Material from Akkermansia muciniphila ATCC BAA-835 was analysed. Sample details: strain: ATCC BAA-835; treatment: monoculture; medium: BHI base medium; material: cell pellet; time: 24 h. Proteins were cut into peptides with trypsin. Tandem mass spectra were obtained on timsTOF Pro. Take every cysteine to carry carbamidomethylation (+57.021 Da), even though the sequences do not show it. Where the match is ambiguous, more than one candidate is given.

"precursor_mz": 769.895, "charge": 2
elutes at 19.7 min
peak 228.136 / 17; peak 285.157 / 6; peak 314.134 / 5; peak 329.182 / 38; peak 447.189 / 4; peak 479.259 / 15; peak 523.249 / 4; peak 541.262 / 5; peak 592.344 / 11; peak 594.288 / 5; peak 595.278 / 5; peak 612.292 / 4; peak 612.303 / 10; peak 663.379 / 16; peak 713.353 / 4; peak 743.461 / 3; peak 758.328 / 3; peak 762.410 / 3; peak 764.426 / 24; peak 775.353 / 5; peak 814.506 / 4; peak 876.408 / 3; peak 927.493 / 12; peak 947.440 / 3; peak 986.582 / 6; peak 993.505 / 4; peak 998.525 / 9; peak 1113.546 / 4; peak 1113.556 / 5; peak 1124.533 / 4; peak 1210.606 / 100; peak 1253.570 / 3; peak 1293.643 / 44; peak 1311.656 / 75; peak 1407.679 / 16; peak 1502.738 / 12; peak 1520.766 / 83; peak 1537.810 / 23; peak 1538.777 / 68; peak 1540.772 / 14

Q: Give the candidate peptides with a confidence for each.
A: INTPDAYTALFNAK (99%)

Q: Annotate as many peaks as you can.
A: 228.14 -> b2 | 314.13 -> internal-TPD | 329.18 -> b3 | 447.19 -> internal-PDAY | 479.26 -> y4 | 523.25 -> b5-H2O | 541.26 -> b5 | 592.34 -> y5 | 594.29 -> b6-H2O | 595.28 -> b6-NH3 | 612.30 -> b6 | 663.38 -> y6 | 713.35 -> y13++ | 758.33 -> b7-NH3 | 764.43 -> y7 | 775.35 -> b7 | 876.41 -> b8 | 927.49 -> y8 | 947.44 -> b9 | 998.53 -> y9 | 1113.56 -> y10 | 1210.61 -> y11 | 1293.64 -> y12-H2O | 1311.66 -> y12 | 1407.68 -> y13-H2O | 1538.78 -> prec